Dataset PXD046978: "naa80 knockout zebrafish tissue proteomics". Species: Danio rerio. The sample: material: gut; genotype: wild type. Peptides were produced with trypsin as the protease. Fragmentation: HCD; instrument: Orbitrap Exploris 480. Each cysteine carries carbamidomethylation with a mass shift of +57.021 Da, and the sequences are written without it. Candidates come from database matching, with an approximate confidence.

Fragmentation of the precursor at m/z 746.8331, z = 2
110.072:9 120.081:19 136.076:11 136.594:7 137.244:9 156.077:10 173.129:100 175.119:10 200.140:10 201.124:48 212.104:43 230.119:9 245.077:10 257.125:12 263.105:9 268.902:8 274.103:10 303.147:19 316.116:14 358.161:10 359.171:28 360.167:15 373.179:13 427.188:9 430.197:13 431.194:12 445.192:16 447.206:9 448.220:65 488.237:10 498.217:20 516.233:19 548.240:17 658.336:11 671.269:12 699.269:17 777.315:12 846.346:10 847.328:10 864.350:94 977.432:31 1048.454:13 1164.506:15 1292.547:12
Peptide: SLEDAISNDTSGHF
Chance of being right: 99%
Elemental formula: C62H93N17O26 | Theoretical neutral mass: 1491.6478 Da | Error: +2.6 ppm | Cleavages seen: 9 of 13 | Protein: Annexin (anxa11b, A0A8M1PC84) | Protein positions: 301-314 | Species: Danio rerio | Residues whose order the peaks leave open: S1-L2, E3-D4, N8-D9, H13-F14
Peak labels:
110.072 9 imm H
120.081 19 imm F
136.076 11 unknown
136.594 7 unknown
137.244 9 unknown
156.077 10 unknown
173.129 100 a2
175.119 10 unknown
200.140 10 unknown
201.124 48 b2
212.104 43 unknown
230.119 9 unknown
245.077 10 int ED
257.125 12 unknown
263.105 9 unknown
268.902 8 unknown
274.103 10 unknown
303.147 19 y2
316.116 14 int EDA
358.161 10 int LED
359.171 28 unknown
360.167 15 y3
373.179 13 unknown
427.188 9 b4-H2O
430.197 13 int ISND
431.194 12 unknown
445.192 16 b4
447.206 9 y4
448.220 65 unknown
488.237 10 a5
498.217 20 b5-H2O
516.233 19 b5
548.240 17 y5
658.336 11 unknown
671.269 12 unknown
699.269 17 unknown
777.315 12 y7
846.346 10 y8-H2O
847.328 10 y8-NH3
864.350 94 y8
977.432 31 y9
1048.454 13 y10
1164.506 15 unknown
1292.547 12 y12